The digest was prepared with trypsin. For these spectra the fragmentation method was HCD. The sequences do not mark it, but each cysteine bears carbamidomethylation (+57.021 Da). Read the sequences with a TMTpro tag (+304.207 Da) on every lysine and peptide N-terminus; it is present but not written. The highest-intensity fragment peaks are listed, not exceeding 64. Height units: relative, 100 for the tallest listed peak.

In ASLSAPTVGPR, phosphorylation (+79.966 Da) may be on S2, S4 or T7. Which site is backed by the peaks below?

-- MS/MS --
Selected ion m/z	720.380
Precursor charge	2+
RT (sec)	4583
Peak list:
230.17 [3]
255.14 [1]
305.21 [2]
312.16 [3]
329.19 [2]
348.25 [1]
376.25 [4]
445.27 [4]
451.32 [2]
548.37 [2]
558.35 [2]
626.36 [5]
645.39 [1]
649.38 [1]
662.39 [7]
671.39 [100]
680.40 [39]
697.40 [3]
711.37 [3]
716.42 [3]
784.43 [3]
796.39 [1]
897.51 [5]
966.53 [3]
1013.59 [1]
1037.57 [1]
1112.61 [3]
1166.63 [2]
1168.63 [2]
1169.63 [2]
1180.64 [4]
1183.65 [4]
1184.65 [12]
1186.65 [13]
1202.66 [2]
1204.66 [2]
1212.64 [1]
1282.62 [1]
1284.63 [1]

y8+ at 784.43 and y9+ at 897.51 can be matched with the modification on S2, but not with it on S4. Modification at S2 explains y6+ at 626.36, y8+ at 784.43 and y9+ at 897.51; modification at T7 does not. The location is S2: AS[+79.9663]LSAPTVGPR.

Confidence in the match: 0.99
Peak labels:
m/z 329.19: y3+ +GPR
m/z 626.36: y6+ +PTV
m/z 697.40: y7+ +A
m/z 784.43: y8+ +S
m/z 897.51: y9+ +L
m/z 376.25: b1+ +A
m/z 255.14: y2-NH3+
m/z 312.16: y3-NH3+
m/z 966.53: y10-H3PO4+
m/z 445.27: b2-H3PO4+
m/z 558.35: b3-H3PO4+
m/z 645.39: b4-H3PO4+
m/z 716.42: b5-H3PO4+
m/z 796.39: b5-H2O+
m/z 1013.59: b8-H3PO4+
m/z 348.25: a1+
m/z 671.39: p-H3PO4++
m/z 711.37: p-H2O++
m/z 305.21: whole tag